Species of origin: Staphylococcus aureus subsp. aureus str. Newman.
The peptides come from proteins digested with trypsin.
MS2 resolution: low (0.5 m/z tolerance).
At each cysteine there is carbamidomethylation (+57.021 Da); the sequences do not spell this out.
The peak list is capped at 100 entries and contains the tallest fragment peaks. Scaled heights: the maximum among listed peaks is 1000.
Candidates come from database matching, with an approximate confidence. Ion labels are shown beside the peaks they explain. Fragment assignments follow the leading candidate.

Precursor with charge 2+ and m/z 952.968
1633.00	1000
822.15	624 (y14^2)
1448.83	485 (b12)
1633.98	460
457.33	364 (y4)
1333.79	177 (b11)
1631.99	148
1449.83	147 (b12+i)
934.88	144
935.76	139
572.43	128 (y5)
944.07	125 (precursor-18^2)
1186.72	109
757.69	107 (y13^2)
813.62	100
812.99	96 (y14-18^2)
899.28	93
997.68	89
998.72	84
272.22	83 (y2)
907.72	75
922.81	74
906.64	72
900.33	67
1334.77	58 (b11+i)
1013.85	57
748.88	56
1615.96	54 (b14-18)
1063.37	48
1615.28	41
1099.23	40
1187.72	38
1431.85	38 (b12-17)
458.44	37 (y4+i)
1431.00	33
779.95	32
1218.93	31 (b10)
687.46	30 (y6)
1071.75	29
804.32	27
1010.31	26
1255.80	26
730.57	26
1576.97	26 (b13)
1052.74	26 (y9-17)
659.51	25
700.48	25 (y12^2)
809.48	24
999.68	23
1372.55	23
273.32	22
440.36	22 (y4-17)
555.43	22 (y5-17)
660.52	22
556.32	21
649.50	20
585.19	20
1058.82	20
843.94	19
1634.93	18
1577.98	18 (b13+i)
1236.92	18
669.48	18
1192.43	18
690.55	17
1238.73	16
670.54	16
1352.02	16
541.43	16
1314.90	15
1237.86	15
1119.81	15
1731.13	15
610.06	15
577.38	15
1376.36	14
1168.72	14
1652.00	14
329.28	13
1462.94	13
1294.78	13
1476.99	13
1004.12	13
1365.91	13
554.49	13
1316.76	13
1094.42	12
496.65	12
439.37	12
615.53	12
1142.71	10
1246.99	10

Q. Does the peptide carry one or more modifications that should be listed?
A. Negative.

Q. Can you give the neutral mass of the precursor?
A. Neutral mass = 2 × (m/z − 1.00728) = 1903.921 Da.

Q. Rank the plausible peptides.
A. FDENACVIIRDDKGPR (99%)

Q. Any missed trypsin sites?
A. It contains 2, located after R10 and K13.

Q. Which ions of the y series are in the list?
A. y2, y4, y5, y6, y12, y13 and y14.

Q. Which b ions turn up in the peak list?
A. b10, b11, b12 and b13.